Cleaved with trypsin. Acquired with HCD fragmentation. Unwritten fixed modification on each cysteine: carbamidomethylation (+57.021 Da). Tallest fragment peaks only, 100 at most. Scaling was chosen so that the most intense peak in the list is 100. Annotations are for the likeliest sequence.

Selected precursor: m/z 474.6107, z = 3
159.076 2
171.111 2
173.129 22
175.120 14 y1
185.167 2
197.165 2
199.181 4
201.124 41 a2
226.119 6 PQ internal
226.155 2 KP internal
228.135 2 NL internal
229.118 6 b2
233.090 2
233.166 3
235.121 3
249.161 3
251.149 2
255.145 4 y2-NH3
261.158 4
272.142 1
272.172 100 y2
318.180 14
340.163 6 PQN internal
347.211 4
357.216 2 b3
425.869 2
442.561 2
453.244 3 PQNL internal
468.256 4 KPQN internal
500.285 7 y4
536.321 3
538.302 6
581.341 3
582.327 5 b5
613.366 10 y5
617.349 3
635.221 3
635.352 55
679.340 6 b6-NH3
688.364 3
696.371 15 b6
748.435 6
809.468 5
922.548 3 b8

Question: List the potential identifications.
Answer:
1. DLKPQNLLIDPR (prob. 0.99)

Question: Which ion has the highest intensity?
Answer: m/z 272.172 is assigned as y2, that is, the last 2 residues (PR), charge 1+.

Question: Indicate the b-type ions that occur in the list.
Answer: b2, b3, b5, b6 and b8.

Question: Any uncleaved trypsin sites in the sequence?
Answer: Zero missed sites.

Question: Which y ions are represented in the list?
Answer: y1, y2, y4 and y5.